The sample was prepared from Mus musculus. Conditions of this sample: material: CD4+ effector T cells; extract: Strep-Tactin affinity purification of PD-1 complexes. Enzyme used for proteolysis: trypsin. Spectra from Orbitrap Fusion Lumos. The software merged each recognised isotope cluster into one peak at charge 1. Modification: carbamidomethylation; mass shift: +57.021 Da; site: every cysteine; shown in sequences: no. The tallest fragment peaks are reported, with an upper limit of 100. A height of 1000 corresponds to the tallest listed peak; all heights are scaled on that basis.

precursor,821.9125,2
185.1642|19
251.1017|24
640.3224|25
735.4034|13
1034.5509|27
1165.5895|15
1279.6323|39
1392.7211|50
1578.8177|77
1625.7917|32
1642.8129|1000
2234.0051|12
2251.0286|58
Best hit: SYLNMDAIM(+15.99)EAIKK
Conf.: strong
Precursor mass error: -0.1 ppm
Explained intensity: 86%
Bonds covered: 5 of 13
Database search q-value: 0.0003
Organism: Mus musculus
Ion assignments: 251.10 [b2], 640.32 [y11++], 735.40 [y6], 1034.55 [y9], 1165.59 [y10], 1279.63 [y11], 1392.72 [y12], 1642.81 [parent]